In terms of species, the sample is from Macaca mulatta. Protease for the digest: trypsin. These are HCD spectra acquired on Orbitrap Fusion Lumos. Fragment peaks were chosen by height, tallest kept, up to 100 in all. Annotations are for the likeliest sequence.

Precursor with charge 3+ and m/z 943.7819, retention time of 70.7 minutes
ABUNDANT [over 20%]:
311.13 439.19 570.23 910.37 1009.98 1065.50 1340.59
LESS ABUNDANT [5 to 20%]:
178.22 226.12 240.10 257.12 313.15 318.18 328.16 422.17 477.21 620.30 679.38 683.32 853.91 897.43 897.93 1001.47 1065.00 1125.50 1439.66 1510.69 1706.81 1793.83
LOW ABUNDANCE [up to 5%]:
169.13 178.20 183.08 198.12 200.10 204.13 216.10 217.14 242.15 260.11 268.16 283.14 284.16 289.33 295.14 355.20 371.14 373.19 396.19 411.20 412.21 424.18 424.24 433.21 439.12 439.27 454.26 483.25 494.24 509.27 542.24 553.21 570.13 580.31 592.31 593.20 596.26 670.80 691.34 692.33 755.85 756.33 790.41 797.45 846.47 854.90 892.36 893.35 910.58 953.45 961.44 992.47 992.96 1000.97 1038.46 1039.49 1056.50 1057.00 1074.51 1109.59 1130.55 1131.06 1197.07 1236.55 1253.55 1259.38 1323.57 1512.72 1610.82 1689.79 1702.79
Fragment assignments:
| m/z | ion |
|---|---|
| 183.08 | b2+ |
| 198.12 | int QP-CO |
| 200.10 | int AQ |
| 204.13 | y2+ |
| 216.10 | int QS |
| 226.12 | int QP |
| 242.15 | int IQ |
| 257.12 | int QQ |
| 260.11 | int QM |
| 268.16 | int PVA |
| 283.14 | a3+ |
| 284.16 | int SPV |
| 295.14 | int PQS-H2O |
| 311.13 | b3+ |
| 313.15 | int PQS |
| 318.18 | y3+ |
| 328.16 | int AQQ |
| 355.20 | int SPVA |
| 373.19 | int QMI |
| 411.20 | a4+ |
| 422.17 | b4-NH3+ |
| 433.21 | y4+ |
| 439.12 | int C[Carbamidomethyl]YD |
| 439.19 | b4+ |
| 454.26 | int PVAVS |
| 509.27 | int PQSPV |
| 542.24 | a5+ |
| 553.21 | b5-NH3+ |
| 570.23 | b5+ |
| 580.31 | int PQSPVA |
| 593.20 | int PGC[Carbamidomethyl]YD |
| 596.26 | y5+ |
| 670.80 | y12++ |
| 683.32 | b6+ |
| 755.85 | y14++ |
| 853.91 | y16++ |
| 892.36 | y8-H2O+ |
| 893.35 | y8-NH3+ |
| 897.43 | y17++ |
| 897.93 | y17++ M+1 |
| 910.37 | y8+ |
| 961.44 | y18++ |
| 1000.97 | y19-H2O++ |
| 1001.47 | y19-NH3++ |
| 1009.98 | y19++ |
| 1038.46 | y9+ |
| 1065.00 | y20-H2O++ |
| 1065.50 | y20-NH3++ |
| 1125.50 | y10+ |
| 1130.55 | y21++ |
| 1131.06 | y21++ M+1 |
| 1236.55 | y11-NH3+ |
| 1253.55 | y11+ |
| 1323.57 | y12-NH3+ |
| 1340.59 | y12+ |
| 1439.66 | y13+ |
| 1510.69 | y14+ |
| 1689.79 | y16-NH3+ |
| 1706.81 | y16+ |
| 1793.83 | y17+ |
Hits:
* [Gln->pyro-Glu]-QAQQMIQPQSPVAVSQSKPGC[Carbamidomethyl]YDNGK (0.99)
PTMs: cyclisation to pyroglutamate on the N-terminus and carbamidomethylation on C21 | Calculated monoisotopic mass: 2828.3222 Da | Error: +0.6 ppm | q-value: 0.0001 | Organism: Macaca mulatta